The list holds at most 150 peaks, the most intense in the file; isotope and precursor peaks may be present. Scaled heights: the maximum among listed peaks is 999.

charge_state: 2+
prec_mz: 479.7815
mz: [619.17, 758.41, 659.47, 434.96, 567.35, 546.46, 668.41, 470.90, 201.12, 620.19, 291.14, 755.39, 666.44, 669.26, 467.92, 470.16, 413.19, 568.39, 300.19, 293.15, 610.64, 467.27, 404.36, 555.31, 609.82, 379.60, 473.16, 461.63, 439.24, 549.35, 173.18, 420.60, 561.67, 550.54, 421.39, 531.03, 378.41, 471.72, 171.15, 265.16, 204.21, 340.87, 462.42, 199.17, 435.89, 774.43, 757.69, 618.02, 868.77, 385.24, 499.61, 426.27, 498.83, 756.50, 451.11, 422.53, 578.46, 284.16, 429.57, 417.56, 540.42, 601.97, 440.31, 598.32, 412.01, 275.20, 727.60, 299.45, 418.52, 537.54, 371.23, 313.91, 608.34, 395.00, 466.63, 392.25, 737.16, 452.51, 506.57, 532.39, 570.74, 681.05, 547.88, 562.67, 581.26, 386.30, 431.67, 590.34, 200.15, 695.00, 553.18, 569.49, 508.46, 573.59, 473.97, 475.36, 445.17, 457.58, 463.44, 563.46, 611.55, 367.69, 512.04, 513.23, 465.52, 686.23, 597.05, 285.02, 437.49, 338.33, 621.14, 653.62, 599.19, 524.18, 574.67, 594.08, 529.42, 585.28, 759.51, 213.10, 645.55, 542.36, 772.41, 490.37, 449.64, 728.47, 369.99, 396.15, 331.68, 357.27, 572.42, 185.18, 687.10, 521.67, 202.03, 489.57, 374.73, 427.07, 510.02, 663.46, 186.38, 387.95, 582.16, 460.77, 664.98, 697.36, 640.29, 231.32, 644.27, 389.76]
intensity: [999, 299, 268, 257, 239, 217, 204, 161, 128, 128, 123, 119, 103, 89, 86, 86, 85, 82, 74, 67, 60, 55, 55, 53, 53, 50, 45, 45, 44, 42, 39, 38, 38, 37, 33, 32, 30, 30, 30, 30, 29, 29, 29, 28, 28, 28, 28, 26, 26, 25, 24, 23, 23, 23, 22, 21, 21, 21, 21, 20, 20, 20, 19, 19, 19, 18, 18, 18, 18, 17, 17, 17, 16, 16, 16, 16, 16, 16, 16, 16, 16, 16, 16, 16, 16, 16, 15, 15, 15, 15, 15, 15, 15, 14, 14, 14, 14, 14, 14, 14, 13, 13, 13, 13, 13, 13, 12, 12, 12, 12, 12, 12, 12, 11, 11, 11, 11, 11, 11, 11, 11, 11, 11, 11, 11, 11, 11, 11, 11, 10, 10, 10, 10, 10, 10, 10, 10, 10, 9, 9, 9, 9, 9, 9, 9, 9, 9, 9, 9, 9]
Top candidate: AEVIAALSGK
Posterior probability: 0.99
Modified residues: none; Calculated mass: 957.5495 Da; Precursor mass error: -1.1 ppm; Intensity explained: 32%; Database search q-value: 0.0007; Order not fixed by the main ion series: A1-E2, G9-K10
Peak annotations: 173.18 a2, 201.12 b2, 204.21 y2, 291.14 y3, 300.19 b3, 385.24 a4, 404.36 y4, 413.19 b4, 470.90 precursor-H2O(2+), 546.46 y6, 555.31 b6, 659.47 y7, 668.41 b7, 669.26 b7 isotope, 755.39 b8, 756.50 b8 isotope, 758.41 y8, 759.51 y8 isotope

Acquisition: The study covers Bathymodiolus thermophilus and Bathymodiolus azoricus. Experimental condition: material: gill tissue. Digestion was done with trypsin. Fragment tolerance: 0.5 m/z.